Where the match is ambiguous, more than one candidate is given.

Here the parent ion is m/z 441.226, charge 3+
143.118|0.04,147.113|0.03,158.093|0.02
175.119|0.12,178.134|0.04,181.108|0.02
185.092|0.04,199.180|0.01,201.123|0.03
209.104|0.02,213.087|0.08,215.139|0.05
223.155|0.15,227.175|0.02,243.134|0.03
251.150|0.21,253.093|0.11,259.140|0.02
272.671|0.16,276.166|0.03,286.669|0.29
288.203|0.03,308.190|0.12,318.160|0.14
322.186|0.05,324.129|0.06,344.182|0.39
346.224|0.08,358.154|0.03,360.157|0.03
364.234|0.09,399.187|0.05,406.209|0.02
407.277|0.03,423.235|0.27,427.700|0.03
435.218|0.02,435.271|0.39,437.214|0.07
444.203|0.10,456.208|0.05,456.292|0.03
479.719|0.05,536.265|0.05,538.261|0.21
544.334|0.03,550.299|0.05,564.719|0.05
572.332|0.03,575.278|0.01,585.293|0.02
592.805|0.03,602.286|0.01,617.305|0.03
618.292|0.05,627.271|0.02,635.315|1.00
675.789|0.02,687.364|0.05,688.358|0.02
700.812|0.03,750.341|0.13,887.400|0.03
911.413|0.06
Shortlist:
- HLLAHDPDFTR: high, 99%
Mods: none; Molecular formula: C59H88N18O17; Monoisotopic mass: 1320.6575 Da; Share of listed intensity explained: 81%; Bonds covered: 10 of 10; Protein's organism: Homo sapiens; Measured neutral mass: 1320.656 Da; Stretches of unproven order: none
Labelled peaks: 635.315 y5, 344.182 b6^2, 435.271 b4, 286.669 b5^2, 423.235 y3, 538.261 y4, 251.150 b2, 223.155 a2, 318.160 y5^2, 750.341 y6, 175.119 y1, 253.093 internal-HD, 444.203 y7^2, 364.234 b3, 346.224 b3-H2O, 213.087 internal-DP, 437.214 internal-LAHD, 324.129 internal-AHD, 536.265 y9^2, 618.292 y5-NH3, 479.719 y8^2, 322.186 internal-LAH, 185.092 internal-DP-CO, 592.805 y10^2, 276.166 y2, 407.277 a4, 887.400 y7, 572.332 b5, 360.157 internal-PDF, 544.334 a5, 617.305 y5-H2O, 181.108 internal-AH-CO, 158.093 y1-NH3, 259.140 y2-NH3, 209.104 internal-AH, 406.209 y3-NH3, 227.175 internal-LL, 199.180 internal-LL-CO

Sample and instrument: Sample organism: Homo sapiens. Conditions of this sample: strain: NB4; material: cells; medium: RPMI-1640; method: label-free nanoLC-MS/MS, Q Exactive, Top10 HCD. Fragmentation by HCD.